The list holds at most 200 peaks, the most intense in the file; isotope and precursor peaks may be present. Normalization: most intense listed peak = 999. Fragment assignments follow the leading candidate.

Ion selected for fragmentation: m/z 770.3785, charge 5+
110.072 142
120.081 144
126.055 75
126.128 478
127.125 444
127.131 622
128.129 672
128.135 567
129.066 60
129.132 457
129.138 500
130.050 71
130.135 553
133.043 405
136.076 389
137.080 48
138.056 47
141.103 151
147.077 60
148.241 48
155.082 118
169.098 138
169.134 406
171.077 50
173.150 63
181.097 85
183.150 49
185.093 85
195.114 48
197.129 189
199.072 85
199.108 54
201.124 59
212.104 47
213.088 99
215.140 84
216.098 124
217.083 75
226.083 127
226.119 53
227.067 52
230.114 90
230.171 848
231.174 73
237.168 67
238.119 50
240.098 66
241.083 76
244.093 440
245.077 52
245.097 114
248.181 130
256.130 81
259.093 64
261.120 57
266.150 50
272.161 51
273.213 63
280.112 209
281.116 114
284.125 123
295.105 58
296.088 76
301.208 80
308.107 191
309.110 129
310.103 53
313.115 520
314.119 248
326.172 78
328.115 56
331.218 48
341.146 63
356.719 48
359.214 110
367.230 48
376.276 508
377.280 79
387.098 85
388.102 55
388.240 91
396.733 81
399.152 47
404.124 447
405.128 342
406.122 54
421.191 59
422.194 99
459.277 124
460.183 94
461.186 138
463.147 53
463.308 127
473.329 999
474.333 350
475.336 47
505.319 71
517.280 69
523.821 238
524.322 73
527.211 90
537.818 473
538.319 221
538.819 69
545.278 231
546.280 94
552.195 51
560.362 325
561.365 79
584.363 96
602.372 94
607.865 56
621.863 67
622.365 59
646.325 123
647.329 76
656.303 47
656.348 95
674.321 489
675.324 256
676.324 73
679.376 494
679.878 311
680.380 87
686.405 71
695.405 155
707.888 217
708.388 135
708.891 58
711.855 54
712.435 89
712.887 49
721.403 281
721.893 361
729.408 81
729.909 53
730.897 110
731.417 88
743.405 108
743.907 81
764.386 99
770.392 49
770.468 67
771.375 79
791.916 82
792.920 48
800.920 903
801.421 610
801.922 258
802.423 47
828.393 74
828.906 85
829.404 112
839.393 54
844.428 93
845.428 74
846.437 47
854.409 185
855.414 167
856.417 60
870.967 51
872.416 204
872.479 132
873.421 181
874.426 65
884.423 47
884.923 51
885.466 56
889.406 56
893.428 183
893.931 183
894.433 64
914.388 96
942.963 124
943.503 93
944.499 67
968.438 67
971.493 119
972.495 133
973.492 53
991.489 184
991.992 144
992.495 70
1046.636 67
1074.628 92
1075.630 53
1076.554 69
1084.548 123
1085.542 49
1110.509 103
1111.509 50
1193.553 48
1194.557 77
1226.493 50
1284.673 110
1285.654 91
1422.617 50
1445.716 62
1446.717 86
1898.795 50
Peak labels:
- b15 2+, 800.920
- intact tag, 230.171
- reporter, 128.129
- reporter, 127.131
- b15 2+ isotope, 801.421
- reporter, 128.135
- reporter, 130.135
- y1, 376.276
- reporter, 129.138
- b12 2+, 679.376
- reporter, 126.128
- b9 2+, 537.818
- reporter, 129.132
- reporter, 127.125
- int. ADG, 244.093
- y3, 560.362
- b12 2+ isotope, 679.878
- b15 2+ 2nd isotope, 801.922
- b9 2+ isotope, 538.319
- b13 2+, 707.888
- y17-H3PO4 2+, 991.489
- y15-H3PO4 2+ isotope, 893.931
- y15-H3PO4 2+, 893.428
- b5-NH3, 695.405
- y17-H3PO4 2+ isotope, 991.992
- b13 2+ isotope, 708.388
- y2, 463.308
- y16-H3PO4 2+, 942.963
- b3, 459.277
- y9-H3PO4, 1084.548
- int. PAD, 284.125
- int. ADG isotope, 245.097
- y14-H3PO4 2+ isotope, 829.404
- b14 2+, 743.405
- y13-H3PO4 2+, 764.386
- y11-H3PO4 2+, 656.348
- b9, 1074.628
- b2, 388.240
- int. PADGAD, 527.211
- b5, 712.435
- b12 2+ 2nd isotope, 680.380
- y14-H3PO4 2+, 828.906
- b15-H2O 2+, 791.916
- b14 2+ isotope, 743.907
- b6-NH3 2+, 396.733
- int. SAP, 256.130
- b1, 301.208
- y1 isotope, 377.280
- y3 isotope, 561.365
- int. PVE, 326.172
- intact tag isotope, 231.174
- y5-H3PO4, 686.405
- y17-H3PO4 2+ 2nd isotope, 992.495
- b9 2+ 2nd isotope, 538.819
- b11 2+, 621.863
- a9, 1046.636
- y15-H3PO4 2+ 2nd isotope, 894.433
- int. PADG, 341.146
- a1, 273.213
- b11 2+ isotope, 622.365
- b13 2+ 2nd isotope, 708.891
- b9 isotope, 1075.630
- int. SAP-H2O, 238.119
- int. PPA, 266.150
- y9-H3PO4 isotope, 1085.542
- b5 2+, 356.719
- b15 2+ 3rd isotope, 802.423
- int. PDGE, 399.152
Assignment: (tmt)-ASAPRPPPAPADGADPAPVEESEARPDGEGS(ph)PSK(tmt) [0.99]
Modified residues: a TMT 6/10/11-plex tag on the N-terminus, phosphorylation on S31 and a TMT 6/10/11-plex tag on K34
Formula: C155[13C]8H258N43[15N]2O60P
Monoisotopic mass: 3846.8467 Da
Matched intensity: 48%
Protein match: Breakpoint cluster region protein (Bcr, Q6PAJ1)
Position in protein: 92-125
Precursor neutral mass: 3846.856 Da

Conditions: Material from Mus musculus was analysed. The sample: strain: C57BL/6J; material: pancreatic islets.